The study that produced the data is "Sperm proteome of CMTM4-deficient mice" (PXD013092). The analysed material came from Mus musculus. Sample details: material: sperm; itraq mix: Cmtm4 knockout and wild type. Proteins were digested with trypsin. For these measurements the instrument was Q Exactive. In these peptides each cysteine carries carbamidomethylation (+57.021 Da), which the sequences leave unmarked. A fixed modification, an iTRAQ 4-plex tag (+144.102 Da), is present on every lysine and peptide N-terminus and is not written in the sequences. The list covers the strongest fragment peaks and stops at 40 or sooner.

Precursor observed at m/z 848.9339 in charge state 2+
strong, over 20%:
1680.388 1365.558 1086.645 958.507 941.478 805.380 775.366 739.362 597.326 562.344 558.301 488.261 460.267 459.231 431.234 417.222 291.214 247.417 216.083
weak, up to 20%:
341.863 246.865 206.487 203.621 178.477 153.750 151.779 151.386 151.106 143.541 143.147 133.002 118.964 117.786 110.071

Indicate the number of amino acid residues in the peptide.
It has 13 residues.

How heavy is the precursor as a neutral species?
Taking the proton mass 1.00728 off the m/z and then multiplying by 2 gives 1695.853 Da.

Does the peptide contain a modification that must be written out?
No reportable modification.

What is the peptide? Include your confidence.
ASNAHNPPSDRDK
Confidence in the match: firm

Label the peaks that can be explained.
110.071 Imm-H
291.214 y1
417.222 b3
431.234 y6++
460.267 a4
488.261 b4
562.344 y3
739.362 b6
941.478 y7-NH3
958.507 y7

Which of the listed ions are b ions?
b3, b4 and b6.